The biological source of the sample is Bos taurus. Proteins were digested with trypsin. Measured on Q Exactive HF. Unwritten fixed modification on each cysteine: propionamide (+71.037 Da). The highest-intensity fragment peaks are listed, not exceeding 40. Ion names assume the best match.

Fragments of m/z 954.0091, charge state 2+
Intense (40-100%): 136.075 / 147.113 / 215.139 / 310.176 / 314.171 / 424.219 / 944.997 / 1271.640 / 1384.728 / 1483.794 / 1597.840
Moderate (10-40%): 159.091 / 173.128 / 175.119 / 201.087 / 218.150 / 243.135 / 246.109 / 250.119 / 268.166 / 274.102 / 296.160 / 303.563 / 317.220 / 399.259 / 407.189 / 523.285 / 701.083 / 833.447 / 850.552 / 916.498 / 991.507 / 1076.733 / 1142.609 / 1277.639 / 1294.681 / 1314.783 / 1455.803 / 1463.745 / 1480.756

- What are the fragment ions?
  136.075 imm Y | 147.113 y1 | 159.091 imm W | 215.139 a2 | 243.135 b2 | 296.160 b3-18 | 310.176 y2 | 314.171 b3 | 407.189 y3-17 | 424.219 y3 | 523.285 y4 | 916.498 b7 | 944.997 p-18^2 | 991.507 y8 | 1142.609 b9 | 1271.640 b10 | 1277.639 y10-17 | 1294.681 y10 | 1384.728 b11 | 1455.803 a12 | 1463.745 y11-17 | 1480.756 y11 | 1483.794 b12 | 1597.840 b13

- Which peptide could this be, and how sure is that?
  EIALWFRPEELVNYK, probability 99%

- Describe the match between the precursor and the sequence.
  Since the calculated m/z is 954.0067, the error works out to +2.5 ppm.